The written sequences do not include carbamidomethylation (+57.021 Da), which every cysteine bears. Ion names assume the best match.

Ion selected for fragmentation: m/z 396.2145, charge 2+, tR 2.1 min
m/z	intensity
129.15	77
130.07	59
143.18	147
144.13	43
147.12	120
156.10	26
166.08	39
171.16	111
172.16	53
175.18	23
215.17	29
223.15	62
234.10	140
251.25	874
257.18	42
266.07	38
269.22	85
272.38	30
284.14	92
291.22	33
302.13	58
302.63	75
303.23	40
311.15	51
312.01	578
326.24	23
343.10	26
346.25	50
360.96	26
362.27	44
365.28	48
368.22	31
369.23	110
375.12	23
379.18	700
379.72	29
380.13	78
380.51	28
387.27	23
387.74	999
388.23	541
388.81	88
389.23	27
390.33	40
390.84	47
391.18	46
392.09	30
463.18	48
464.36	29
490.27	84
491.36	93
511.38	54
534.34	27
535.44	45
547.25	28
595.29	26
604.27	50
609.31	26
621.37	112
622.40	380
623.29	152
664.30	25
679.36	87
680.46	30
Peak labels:
129.15 y1-H2O
143.18 a2
147.12 y1
171.16 b2
234.10 y2
291.22 y3
463.18 y5
534.34 y6
604.27 y7-NH3
621.37 y7
Ranking:
#1 LGSAATGSK (0.99)
Modified residues: none; Molecular formula: C32H58N10O13; Theoretical neutral mass: 790.4185 Da; Matched intensity: 12%; Bonds covered: 6 of 8; From protein: ribose-5-phosphate isomerase (AB1Y20_023085, A0AB34JFN7); Residues: 205-213; Organism: Prymnesium parvum; Order taken from the database: L1-G2, A5-T6

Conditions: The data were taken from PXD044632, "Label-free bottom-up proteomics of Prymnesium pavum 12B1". The sample was taken from Prymnesium parvum. Conditions of this sample: strain: 12B1; material: lyophilized cell pellet; extract: tryptic peptides (urea/SDS lysate). Enzyme: trypsin. Peptides were fragmented with CID and the spectra were recorded on Orbitrap Fusion. MS2 resolution: low (0.5 m/z tolerance).